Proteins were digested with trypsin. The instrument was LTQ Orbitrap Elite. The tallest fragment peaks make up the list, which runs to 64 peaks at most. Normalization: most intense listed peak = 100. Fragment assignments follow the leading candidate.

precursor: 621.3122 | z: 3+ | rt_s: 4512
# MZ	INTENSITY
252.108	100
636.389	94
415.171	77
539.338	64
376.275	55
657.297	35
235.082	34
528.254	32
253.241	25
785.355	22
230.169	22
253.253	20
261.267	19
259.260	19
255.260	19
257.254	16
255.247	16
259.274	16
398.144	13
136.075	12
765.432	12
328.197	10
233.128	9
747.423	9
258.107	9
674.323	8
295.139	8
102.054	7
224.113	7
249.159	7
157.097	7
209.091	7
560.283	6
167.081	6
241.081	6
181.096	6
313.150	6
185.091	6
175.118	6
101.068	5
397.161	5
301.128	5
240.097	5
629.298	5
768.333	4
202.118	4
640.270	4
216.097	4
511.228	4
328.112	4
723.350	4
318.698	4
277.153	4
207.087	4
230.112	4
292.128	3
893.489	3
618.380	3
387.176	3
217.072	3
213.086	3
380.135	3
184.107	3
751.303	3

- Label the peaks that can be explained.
  y_1+ at 376.275, y_2+ at 539.338, y_3+ at 636.389, y_3++ at 318.698, y_4+ at 765.432, y_5+ at 893.489, b_2+ at 252.108, b_3+ at 415.171, b_4+ at 528.254, b_5+ at 657.297, b_6+ at 785.355, y_3-H2O+ at 618.380, y_4-H2O+ at 747.423, b_2-NH3+ at 235.082, b_3-H2O+ at 397.161, b_3-NH3+ at 398.144, b_4-NH3+ at 511.228, b_5-NH3+ at 640.270, b_6-NH3+ at 768.333, a_2+ at 224.113, a_3+ at 387.176, a_5+ at 629.298, internal PS-CO at 157.097, internal PS-H2O at 167.081, internal PS at 185.091, internal SQ at 216.097, internal EQ-CO at 230.112, internal EQ-H2O at 240.097, internal YI-CO at 249.159, internal EQ at 258.107, internal YI at 277.153, internal QPS-H2O at 295.139, internal HY at 301.128, internal QPS at 313.150, imm(E) at 102.054, imm(Y) at 136.075, intact tag at 230.169

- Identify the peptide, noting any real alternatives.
  NHYIEQPSQEPYK[TMT6plex] - almost certain

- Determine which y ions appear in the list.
  y1, y2, y3, y4 and y5.